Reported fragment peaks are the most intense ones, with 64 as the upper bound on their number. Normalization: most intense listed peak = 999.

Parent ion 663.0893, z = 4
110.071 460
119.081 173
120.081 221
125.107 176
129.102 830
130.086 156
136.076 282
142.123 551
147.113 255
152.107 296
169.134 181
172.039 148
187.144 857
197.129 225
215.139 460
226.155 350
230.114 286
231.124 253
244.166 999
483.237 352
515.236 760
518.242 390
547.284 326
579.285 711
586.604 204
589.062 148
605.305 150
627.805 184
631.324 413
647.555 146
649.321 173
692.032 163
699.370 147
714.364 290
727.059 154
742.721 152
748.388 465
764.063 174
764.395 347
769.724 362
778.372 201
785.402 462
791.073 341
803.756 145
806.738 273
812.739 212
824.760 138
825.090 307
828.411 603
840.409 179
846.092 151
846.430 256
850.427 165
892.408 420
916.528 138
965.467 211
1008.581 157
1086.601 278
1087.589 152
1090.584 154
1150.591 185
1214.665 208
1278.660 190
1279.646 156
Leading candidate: LTQSM[Oxidation]AIIRYIADKHNM[Oxidation]LGGC[Carbamidomethyl]PK
Chance of being right: 0.99
Alternative assignments: n/a
Theoretical neutral mass: 2648.3237 Da
Error: +1.7 ppm
Matched intensity: 54%
Neutral mass: 2648.328 Da
Residues whose order the peaks leave open: S4-D13, G19-C21
Fragment assignments: imm(H) at 110.071, y1-H2O at 129.102, y1-NH3 at 130.086, imm(Y) at 136.076, y1 at 147.113, a2 at 187.144, b2-H2O at 197.129, b2 at 215.139, y2-H2O at 226.155, y2 at 244.166, y9-CH4SO++ at 483.237, y9++ at 515.236, y5 at 518.242, y10-CH4SO++ at 547.284, y10++ at 579.285, y6 at 631.324, y7-CH4SO at 714.364, y20+++ at 769.724, y7 at 778.372, y8-CH4SO at 828.411, y22+++ at 846.092, y22+++ iso1 at 846.430, y8 at 892.408, y9-CH4SO at 965.467

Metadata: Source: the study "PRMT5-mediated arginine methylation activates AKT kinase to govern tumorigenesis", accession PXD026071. Species sampled: Homo sapiens. Experimental condition: strain: HEK293T; material: cells; genotype: HA-AKT1 overexpression; time: 48 h post transfection; extract: HA immunoprecipitation, AKT1 gel band. Protein cleavage by trypsin. The peptide ions were fragmented by HCD; the mass spectrometer was Orbitrap Fusion Lumos.